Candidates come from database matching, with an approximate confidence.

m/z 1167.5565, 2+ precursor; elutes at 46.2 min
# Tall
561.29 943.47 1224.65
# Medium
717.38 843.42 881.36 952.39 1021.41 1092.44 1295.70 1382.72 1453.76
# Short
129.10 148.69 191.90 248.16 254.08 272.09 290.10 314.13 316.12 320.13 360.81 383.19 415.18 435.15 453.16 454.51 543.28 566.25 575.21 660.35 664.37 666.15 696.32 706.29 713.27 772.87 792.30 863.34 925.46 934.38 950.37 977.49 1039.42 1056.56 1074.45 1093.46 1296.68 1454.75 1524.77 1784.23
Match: DSSYLDEAASAPAIPEGVPTDTK
Chance of being right: 99%
Modified residues: none
Theoretical neutral mass: 2333.0911 Da
Error: +3.2 ppm
Bonds covered: 14 of 22
Protein match: Charged multivesicular body protein 5 (CHMP5, Q9NZZ3)
Location: 179-201
Taxon: Homo sapiens
Measured neutral mass: 2333.098 Da
Assignments:
  129.10 y1-H2O
  248.16 y2
  272.09 b3-H2O
  290.10 b3
  314.13 int. PTD
  316.12 int. DEA
  383.19 int. PEGV
  415.18 int. PTDT
  435.15 b4-H2O
  453.16 b4
  543.28 y5-H2O
  561.29 y5
  566.25 b5
  660.35 y6
  717.38 y7
  792.30 b7-H2O
  863.34 b8-H2O
  881.36 b8
  925.46 y9-H2O
  934.38 b9-H2O
  943.47 y9
  952.39 b9
  1021.41 b10-H2O
  1039.42 b10
  1056.56 y10
  1092.44 b11-H2O
  1224.65 y12
  1295.70 y13
  1382.72 y14
  1453.76 y15
  1524.77 y16

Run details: Species sampled: Homo sapiens. Fragmentation = HCD.